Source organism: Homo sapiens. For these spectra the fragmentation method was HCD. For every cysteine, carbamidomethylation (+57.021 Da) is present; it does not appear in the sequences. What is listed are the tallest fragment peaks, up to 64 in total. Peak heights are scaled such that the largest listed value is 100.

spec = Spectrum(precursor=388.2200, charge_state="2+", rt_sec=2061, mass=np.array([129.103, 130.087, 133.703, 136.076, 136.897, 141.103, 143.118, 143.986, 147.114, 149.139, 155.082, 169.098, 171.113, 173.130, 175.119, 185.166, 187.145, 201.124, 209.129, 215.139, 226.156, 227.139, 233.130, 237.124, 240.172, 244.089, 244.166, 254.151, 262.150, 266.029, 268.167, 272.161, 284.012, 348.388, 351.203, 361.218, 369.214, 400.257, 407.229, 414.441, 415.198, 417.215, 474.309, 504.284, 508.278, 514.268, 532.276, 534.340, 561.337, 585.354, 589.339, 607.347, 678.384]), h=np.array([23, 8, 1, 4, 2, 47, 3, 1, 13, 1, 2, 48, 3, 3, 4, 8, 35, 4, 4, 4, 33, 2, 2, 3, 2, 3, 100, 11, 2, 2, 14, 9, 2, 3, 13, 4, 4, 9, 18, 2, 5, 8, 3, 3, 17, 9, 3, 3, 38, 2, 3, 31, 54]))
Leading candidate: PAVTYPK - good
Modified residues: none | Chemical formula: C37H58N8O10 | Source protein: tRNA methyltransferase 10 homolog C (TRMT10C, Q7L0Y3) | Organism: Homo sapiens | Measured neutral mass: 774.425 Da
Annotated peaks: 129.103 is y1-H2O, 130.087 is y1-NH3, 136.076 is imm(Y), 141.103 is a2, 143.118 is int AV-CO, 147.114 is y1, 169.098 is b2, 171.113 is int AV, 173.130 is int VT-CO, 201.124 is int VT, 226.156 is y2-H2O, 227.139 is y2-NH3, 240.172 is a3, 244.166 is y2, 254.151 is int AVT-H2O, 268.167 is b3, 272.161 is int AVT, 351.203 is b4-H2O, 369.214 is b4, 407.229 is y3, 504.284 is a5, 508.278 is y4, 514.268 is b5-H2O, 532.276 is b5, 589.339 is y5-H2O, 607.347 is y5, 678.384 is y6